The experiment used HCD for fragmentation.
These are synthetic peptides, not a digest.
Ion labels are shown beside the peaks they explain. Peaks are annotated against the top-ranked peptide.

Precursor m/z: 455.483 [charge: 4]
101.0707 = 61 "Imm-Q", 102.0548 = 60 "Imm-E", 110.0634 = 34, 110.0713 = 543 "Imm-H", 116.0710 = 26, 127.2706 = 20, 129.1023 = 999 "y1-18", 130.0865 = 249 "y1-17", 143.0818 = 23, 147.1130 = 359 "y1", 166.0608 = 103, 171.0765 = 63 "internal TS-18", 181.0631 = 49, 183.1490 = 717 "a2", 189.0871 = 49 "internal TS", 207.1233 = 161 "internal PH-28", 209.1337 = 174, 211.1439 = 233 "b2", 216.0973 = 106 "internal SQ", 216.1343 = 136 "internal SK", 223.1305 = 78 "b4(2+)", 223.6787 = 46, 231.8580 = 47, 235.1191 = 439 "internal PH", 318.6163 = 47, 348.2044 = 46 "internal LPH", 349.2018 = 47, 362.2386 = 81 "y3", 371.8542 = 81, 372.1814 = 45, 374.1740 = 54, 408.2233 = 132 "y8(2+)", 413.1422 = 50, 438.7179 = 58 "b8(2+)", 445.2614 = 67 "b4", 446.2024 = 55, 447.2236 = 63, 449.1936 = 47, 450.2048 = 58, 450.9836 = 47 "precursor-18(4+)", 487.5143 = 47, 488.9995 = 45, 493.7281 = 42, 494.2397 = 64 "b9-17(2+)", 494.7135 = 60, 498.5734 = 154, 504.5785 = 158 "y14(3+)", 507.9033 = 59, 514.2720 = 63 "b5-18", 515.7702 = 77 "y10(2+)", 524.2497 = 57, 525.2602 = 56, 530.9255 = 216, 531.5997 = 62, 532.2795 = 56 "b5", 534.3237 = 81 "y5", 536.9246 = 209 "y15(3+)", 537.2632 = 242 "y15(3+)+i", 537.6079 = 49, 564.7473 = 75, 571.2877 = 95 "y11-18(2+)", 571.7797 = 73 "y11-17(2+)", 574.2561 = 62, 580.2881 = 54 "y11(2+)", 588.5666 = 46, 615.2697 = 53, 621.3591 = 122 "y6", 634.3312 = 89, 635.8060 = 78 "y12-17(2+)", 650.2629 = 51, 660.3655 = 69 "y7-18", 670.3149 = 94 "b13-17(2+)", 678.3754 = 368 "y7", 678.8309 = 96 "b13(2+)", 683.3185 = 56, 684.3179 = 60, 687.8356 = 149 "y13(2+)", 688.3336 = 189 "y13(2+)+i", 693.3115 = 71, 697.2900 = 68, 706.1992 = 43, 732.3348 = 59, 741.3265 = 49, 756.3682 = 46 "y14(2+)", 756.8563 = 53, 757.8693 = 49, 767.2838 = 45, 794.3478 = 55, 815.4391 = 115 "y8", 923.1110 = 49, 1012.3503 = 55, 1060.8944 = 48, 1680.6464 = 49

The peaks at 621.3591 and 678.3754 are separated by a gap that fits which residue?
The match is glycine (G): gap 57.0163, residue mass 57.0215.

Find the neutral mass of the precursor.
That works out to 1817.903 Da: (m/z − 1.00728) × 4.

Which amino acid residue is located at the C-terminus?
K = lysine.

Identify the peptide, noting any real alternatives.
PLPHSQESQHGSATSKK
Probability: 99%

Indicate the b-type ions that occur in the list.
b2, b4, b5, b8 and b13.

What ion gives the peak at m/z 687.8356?
The annotation at m/z 687.8356 is y13(2+), which stands for the last 13 residues (SQESQHGSATSKK), charge 2+.

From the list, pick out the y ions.
y1, y3, y5, y6, y7, y8, y10, y11, y13, y14 and y15.